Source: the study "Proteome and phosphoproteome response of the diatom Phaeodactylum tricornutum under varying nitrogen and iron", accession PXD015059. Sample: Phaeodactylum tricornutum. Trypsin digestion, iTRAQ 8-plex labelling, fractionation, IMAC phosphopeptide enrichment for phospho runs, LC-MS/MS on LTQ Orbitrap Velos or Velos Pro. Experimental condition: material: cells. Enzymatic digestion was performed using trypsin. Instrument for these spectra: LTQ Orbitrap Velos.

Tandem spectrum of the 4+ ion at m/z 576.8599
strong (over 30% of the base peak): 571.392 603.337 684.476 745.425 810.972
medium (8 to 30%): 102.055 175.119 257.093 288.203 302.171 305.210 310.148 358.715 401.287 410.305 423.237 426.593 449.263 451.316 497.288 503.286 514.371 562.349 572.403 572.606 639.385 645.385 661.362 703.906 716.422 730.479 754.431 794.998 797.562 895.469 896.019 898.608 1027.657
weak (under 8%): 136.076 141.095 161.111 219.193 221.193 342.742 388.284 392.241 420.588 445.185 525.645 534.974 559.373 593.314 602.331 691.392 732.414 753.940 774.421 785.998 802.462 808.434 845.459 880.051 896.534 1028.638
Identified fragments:
- immonium E, 102.06
- y1, 175.12
- y2, 288.20
- tag ion, 305.21
- y6(2+), 342.74
- b1, 392.24
- y3, 401.29
- b2, 449.26
- y4, 514.37
- internal EK[+304.2054], 562.35
- y5, 571.39
- precursor-NH3(4+), 572.61
- b4, 603.34
- b7(2+), 639.39
- y6, 684.48
- internal EK[+304.2054]E, 691.39
- b8(2+), 703.91
- b5, 716.42
- y10(2+), 730.48
- b9-H2O(2+), 745.43
- b9(2+), 754.43
- y11-H2O(2+), 786.00
- y11(2+), 795.00
- y7, 797.56
- b10-NH3(2+), 802.46
- b10(2+), 810.97
- b6, 845.46
- y13(2+), 880.05
- b12(2+), 896.02
- y8, 898.61
- y9, 1027.66
Ranked matches:
1. [+304.2054]-SGPGLEK[+304.2054]ETLLGLILR (0.99)
Mods: an iTRAQ 8-plex tag on the N-terminus and an iTRAQ 8-plex tag on K7
Matched intensity: 69%
Backbone bonds with an ion: 15 of 15
From protein: RING-type E3 ubiquitin transferase (hUfd2, B7FZ62)
Protein positions: 440-455
Species: Phaeodactylum tricornutum
Residues the ladder does not order: none